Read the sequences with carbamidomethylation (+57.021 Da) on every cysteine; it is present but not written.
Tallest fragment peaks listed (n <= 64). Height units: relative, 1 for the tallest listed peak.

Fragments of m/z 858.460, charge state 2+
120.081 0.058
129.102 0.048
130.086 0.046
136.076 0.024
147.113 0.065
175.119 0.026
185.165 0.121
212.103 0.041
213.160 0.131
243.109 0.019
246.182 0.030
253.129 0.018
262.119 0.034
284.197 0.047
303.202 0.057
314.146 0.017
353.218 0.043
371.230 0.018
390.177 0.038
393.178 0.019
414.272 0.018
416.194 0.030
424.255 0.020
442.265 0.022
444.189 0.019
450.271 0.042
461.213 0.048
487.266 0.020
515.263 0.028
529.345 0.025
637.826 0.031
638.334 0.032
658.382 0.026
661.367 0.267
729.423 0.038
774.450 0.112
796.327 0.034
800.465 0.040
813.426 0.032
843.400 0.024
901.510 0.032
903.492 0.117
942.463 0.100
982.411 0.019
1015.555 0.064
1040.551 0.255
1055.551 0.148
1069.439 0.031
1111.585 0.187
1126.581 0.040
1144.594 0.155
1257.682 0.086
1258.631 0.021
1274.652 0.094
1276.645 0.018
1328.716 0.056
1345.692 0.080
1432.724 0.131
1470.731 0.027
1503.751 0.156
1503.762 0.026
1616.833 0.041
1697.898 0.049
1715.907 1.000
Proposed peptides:
#1 VLASAYAHELPNFGVK: confident
Molecular formula: C80H122N20O22; Monoisotopic mass: 1714.9043 Da; Species: Nematostella vectensis; Precursor neutral mass: 1714.905 Da; Order taken from the database: P11-N12
Interpreted peaks: 1715.91 is p | 661.37 is y6 | 1040.55 is y9 | 1111.59 is y10 | 1055.55 is b10 | 213.16 is b2 | 1432.72 is y13 | 185.17 is a2 | 903.49 is y8 | 774.45 is y7 | 942.46 is b9 | 1274.65 is y11 | 1345.69 is y12 | 147.11 is y1 | 120.08 is imm F | 303.20 is y3 | 129.10 is y1-H2O | 284.20 is b3 | 130.09 is y1-NH3 | 353.22 is b4-H2O | 450.27 is y4 | 1616.83 is y15 | 212.10 is PN internal | 262.12 is NF internal | 813.43 is b8 | 637.83 is y11++ | 246.18 is y2 | 416.19 is PNFG internal | 515.26 is PNFGV internal | 1470.73 is b14 | 1503.76 is y14 | 136.08 is imm Y | 442.27 is b5 | 424.26 is b5-H2O | 393.18 is ASAY internal | 414.27 is a5 | 371.23 is b4

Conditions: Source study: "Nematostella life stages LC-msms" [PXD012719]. The biological source of the sample is Nematostella vectensis. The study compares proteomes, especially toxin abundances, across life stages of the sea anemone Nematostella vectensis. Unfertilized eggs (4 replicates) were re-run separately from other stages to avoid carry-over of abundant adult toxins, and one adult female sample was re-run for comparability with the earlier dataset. Proteolysis was carried out with trypsin. The measurements were made on Q Exactive. Processing: isotope clusters collapsed and converted to charge 1; other peaks left as measured.